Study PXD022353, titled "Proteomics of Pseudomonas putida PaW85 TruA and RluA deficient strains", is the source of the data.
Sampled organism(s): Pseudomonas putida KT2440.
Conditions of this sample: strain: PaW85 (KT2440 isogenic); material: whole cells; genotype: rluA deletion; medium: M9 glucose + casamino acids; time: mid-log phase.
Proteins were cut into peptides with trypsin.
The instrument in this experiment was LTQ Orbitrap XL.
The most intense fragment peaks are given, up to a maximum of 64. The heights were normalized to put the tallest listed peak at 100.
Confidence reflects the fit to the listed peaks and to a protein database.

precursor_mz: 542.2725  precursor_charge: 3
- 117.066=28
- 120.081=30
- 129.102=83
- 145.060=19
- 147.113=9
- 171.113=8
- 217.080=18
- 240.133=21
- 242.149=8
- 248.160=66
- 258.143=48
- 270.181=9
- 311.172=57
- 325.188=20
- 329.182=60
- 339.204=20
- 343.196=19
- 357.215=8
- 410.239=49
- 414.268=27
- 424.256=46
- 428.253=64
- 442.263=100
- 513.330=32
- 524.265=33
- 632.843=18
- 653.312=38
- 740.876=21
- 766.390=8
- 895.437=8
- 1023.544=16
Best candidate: GSSELQKEIEFETK
ID confidence: 98%
Mods: none; Formula: C70H113N17O27; Matched intensity: 38%; Bonds covered: 9 of 13; Protein: Transcriptional regulator MvaT, P16 subunit (PP_3693, Q88GM8); Position in protein: 26-39; Organism: Pseudomonas putida; Observed mass: 1623.796 Da; Residues whose order the peaks leave open: G1-S2, S3-E4, L5-Q6, F11-E12
Ions assigned:
- 117.066=28 a2
- 120.081=30 immonium F
- 129.102=83 y1-H2O
- 145.060=19 b2
- 147.113=9 y1
- 171.113=8 unknown
- 217.080=18 unknown
- 240.133=21 unknown
- 242.149=8 unknown
- 248.160=66 y2
- 258.143=48 unknown
- 270.181=9 unknown
- 311.172=57 unknown
- 325.188=20 unknown
- 329.182=60 unknown
- 339.204=20 unknown
- 343.196=19 unknown
- 357.215=8 unknown
- 410.239=49 unknown
- 414.268=27 unknown
- 424.256=46 unknown
- 428.253=64 unknown
- 442.263=100 unknown
- 513.330=32 unknown
- 524.265=33 y4
- 632.843=18 y10 2+
- 653.312=38 y5
- 740.876=21 y12 2+
- 766.390=8 y6
- 895.437=8 y7
- 1023.544=16 y8